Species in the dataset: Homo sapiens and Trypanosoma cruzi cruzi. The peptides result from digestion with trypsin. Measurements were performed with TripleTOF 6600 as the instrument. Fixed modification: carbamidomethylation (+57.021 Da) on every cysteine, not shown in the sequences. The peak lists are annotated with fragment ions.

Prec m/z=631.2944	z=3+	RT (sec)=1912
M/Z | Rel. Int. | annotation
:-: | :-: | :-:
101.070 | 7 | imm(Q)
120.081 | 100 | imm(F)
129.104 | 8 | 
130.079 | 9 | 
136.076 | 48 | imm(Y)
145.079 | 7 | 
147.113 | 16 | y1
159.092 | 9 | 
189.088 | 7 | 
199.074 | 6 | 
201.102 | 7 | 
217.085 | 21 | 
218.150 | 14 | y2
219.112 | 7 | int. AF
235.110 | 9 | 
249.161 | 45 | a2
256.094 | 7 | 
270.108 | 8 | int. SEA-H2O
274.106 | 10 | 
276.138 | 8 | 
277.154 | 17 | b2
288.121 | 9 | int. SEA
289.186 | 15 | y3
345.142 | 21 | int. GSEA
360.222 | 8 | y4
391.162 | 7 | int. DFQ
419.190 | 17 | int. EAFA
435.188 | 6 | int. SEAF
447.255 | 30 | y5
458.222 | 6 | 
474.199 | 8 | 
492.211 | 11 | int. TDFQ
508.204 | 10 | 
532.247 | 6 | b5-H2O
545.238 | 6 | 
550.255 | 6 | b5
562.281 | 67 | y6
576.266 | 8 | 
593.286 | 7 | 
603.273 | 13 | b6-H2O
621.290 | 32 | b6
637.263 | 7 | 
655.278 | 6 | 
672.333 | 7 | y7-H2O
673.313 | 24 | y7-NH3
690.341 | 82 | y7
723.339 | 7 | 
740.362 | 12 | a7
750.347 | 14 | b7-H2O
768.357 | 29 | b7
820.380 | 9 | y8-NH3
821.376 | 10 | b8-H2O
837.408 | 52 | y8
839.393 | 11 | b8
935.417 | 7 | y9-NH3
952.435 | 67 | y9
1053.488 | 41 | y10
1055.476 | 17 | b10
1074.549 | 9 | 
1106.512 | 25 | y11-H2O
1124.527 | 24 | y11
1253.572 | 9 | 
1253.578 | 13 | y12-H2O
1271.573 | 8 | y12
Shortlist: {"LYGSEAFATDFQDSAAAK": "99%"}
Modifications: none
Formula: C84H122N20O30
Matched intensity: 83%
Bond coverage: 14 of 17
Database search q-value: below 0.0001
Protein: Alpha-1-antichymotrypsin (SERPINA3, P01011)